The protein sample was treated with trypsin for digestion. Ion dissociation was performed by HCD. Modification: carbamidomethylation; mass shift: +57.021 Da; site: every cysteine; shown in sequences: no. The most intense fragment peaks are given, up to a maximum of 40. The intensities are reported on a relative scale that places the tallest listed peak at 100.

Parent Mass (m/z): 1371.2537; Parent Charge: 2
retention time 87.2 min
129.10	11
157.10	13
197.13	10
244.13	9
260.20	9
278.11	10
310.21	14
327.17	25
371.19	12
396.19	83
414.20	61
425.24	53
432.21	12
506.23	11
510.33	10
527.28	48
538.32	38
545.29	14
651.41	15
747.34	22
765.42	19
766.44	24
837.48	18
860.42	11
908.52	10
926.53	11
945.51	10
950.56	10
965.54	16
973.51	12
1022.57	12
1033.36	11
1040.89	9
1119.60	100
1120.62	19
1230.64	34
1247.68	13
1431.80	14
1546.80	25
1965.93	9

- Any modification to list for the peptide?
  Yes, the peptide has carbamylation on the N-terminus.

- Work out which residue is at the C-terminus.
  K, lysine.

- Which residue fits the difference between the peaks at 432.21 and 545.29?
  It works out to 113.08, which fits leucine or isoleucine (L/I) (residue mass 113.08).

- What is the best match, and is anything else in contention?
  (carb)-ISTSLPVLDLIDAIQPGSINYDLLK
Confidence in the match: 99%

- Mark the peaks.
  129.10 → a1+
157.10 → b1+
197.13 → int(PV)
244.13 → b2+
260.20 → y2+
278.11 → int(NY)
310.21 → int(LPV)
327.17 → b3-H2O+
414.20 → b4-H2O+
425.24 → int(PVLD)
432.21 → b4+
506.23 → int(INYD)
527.28 → b5-H2O+
538.32 → int(PVLDL)
545.29 → b5+
651.41 → int(PVLDLI)
765.42 → y6+
965.54 → y8+
1022.57 → y9+
1119.60 → y10+
1230.64 → y11-NH3+
1247.68 → y11+
1431.80 → y13+
1546.80 → y14+

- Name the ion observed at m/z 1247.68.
  m/z: 1247.68 | Ion: y11+ | Description: the last 11 residues (QPGSINYDLLK), charge 1+

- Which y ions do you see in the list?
  y2, y6, y8, y9, y10, y11, y13 and y14.

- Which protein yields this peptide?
  Plastin-2 (LCP1, P13796), residues 546 to 570.

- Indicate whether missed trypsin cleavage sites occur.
  None.